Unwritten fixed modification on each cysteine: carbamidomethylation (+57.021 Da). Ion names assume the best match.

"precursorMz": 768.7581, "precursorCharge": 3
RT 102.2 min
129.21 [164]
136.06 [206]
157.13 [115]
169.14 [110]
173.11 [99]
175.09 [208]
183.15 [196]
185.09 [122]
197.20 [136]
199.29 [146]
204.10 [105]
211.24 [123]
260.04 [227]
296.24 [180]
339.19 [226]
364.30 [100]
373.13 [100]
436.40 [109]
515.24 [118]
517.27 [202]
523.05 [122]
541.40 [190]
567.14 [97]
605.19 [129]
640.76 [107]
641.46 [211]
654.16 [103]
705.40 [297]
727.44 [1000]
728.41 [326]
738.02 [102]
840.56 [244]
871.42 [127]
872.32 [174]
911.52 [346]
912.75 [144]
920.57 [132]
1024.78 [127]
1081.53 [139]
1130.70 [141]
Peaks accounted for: 175.09 y1 +R; 517.27 y5; 727.44 y7 +PL; 364.30 y7^2+; 840.56 y8 +L; 911.52 y9 +A; 1024.78 y10 +L; 871.42 b7; 436.40 b7^2+; 1081.53 b9 +PI; 541.40 b9^2+; 605.19 b10^2+ +Q; 640.76 b11^2+ +A; 157.13 y1-H2O; 169.14 b2-NH3; 136.06 imm. Y; 728.41 y7 isotope
Rank 1: KGFYNCTPIQALALPLTLAGR (fairly confident)
PTMs: only the fixed ones | Calculated monoisotopic mass: 2303.2460 Da | Intensity explained: 52% | Bonds covered: 9 of 20 | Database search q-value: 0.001 | Order taken from the database: K1-T7, P8-I9, P15-L16, T17-G20

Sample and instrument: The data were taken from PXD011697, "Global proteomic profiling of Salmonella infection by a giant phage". Organism: Salmonella phage SPN3US. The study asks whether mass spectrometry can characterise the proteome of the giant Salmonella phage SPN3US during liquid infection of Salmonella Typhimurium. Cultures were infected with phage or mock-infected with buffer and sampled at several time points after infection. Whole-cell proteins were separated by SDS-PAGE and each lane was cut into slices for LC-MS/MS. Conditions of this sample: material: cells; medium: M9CA medium with glucose. Proteins were digested with trypsin. Instrument of acquisition: Orbitrap Fusion Lumos. Fragment m/z values are accurate only to about 0.5.